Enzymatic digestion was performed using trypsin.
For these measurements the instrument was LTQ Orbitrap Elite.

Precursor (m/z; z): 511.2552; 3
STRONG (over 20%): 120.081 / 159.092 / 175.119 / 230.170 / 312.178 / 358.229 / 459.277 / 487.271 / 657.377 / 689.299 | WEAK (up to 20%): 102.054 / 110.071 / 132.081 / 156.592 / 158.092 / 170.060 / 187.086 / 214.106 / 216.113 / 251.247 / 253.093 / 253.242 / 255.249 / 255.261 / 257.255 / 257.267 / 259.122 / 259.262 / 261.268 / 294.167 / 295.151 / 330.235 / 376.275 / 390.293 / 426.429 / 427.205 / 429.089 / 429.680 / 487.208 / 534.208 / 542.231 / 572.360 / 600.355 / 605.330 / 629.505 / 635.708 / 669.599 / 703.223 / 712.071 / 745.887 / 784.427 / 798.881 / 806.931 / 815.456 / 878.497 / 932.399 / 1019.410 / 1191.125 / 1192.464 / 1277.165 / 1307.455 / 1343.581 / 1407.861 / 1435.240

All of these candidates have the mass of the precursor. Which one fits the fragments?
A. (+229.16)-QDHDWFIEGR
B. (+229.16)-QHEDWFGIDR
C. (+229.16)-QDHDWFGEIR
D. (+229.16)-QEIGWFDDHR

D
Counting the matched b and y ions gives 2 for A, 2 for B, 2 for C and 12 for D.

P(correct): 99%
Identified fragments: 102.054 [imm(E)]; 110.071 [imm(H)]; 120.081 [imm(F)]; 156.592 [y2 2+]; 158.092 [y1-NH3]; 159.092 [imm(W)]; 175.119 [y1]; 214.106 [y3 2+]; 230.170 [whole tag]; 253.093 [int DH]; 294.167 [y2-H2O]; 295.151 [y2-NH3]; 312.178 [y2]; 330.235 [a1]; 358.229 [b1]; 427.205 [y3]; 429.680 [y6-NH3 2+]; 459.277 [a2]; 487.271 [b2]; 542.231 [y4]; 572.360 [a3]; 600.355 [b3]; 657.377 [b4]; 689.299 [y5]; 932.399 [y7]